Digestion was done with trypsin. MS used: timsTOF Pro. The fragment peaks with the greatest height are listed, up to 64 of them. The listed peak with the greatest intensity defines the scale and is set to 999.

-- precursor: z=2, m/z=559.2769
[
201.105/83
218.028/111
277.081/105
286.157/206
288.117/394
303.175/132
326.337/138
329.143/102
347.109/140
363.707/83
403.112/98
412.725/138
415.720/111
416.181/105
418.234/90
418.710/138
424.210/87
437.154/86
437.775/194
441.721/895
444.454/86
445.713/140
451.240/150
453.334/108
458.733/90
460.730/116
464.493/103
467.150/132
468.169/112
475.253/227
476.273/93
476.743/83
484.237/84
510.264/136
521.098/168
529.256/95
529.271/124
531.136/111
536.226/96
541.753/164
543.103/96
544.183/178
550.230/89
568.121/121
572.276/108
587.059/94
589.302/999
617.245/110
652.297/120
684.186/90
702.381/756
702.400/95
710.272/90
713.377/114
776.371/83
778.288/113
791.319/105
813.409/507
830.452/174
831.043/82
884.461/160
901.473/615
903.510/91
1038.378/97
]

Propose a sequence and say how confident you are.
{"SEAQINTAQR": "confident"}

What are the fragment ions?
589.302 → y5
702.381 → y6
901.473 → y8
813.409 → y7-17
288.117 → b3
475.253 → y4
286.157 → y2-17
830.452 → y7
884.461 → y8-17
451.240 → y8^2
303.175 → y2
415.720 → y7^2
572.276 → y5-17
416.181 → b4
329.143 → internal EAQ
529.256 → b5

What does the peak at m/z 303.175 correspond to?
The peak at m/z 303.175 belongs to y2, i.e. the last 2 residues (QR), charge 1+.

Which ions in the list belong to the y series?
y2, y4, y5, y6, y7 and y8.

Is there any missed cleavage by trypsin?
No, none.